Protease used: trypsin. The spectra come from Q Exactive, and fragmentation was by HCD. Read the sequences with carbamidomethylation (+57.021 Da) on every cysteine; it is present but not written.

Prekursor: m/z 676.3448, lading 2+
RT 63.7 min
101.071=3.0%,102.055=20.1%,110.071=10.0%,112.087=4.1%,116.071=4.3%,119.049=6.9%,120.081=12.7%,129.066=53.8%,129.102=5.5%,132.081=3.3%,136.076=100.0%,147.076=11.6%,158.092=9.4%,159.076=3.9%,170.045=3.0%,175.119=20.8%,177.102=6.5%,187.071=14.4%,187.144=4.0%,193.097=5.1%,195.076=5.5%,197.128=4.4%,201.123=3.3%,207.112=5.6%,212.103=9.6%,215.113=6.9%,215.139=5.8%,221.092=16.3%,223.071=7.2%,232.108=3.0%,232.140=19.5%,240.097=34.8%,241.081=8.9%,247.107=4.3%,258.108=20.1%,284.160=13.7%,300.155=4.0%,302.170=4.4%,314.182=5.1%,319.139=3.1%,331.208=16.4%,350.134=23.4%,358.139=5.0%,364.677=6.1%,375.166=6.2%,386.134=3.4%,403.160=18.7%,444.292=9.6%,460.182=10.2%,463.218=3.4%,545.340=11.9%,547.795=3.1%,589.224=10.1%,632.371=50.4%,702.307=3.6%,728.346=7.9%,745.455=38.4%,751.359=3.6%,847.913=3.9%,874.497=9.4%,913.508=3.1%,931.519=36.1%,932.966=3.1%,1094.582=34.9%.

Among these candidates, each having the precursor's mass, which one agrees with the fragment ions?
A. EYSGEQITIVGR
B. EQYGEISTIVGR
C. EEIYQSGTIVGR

B
Matched b and y ions per candidate: 5 for A, 12 for B and 5 for C.

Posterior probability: 99%
Annotation: imm. Q at 101.071, a1 at 102.055, imm. R-17 at 112.087, imm. Y at 136.076, y1-17 at 158.092, internal-GE-28 at 159.076, y1 at 175.119, internal-GE at 187.071, internal-TI-28 at 187.144, internal-YG-28 at 193.097, internal-TI-18 at 197.128, internal-IS at 201.123, y2-17 at 215.113, internal-TI at 215.139, internal-YG at 221.092, y2 at 232.140, b2-18 at 240.097, b2-17 at 241.081, b2 at 258.108, internal-IST-18 at 284.160, internal-GEI at 300.155, internal-IST at 302.170, y3-17 at 314.182, y3 at 331.208, internal-YGE at 350.134, b3-18 at 403.160, y4 at 444.292, b4-18 at 460.182, internal-YGEI at 463.218, y5 at 545.340, y10^2 at 547.795, b5-18 at 589.224, y6 at 632.371, b6-18 at 702.307, y7 at 745.455, y8 at 874.497, y9-18 at 913.508, y9 at 931.519, y10 at 1094.582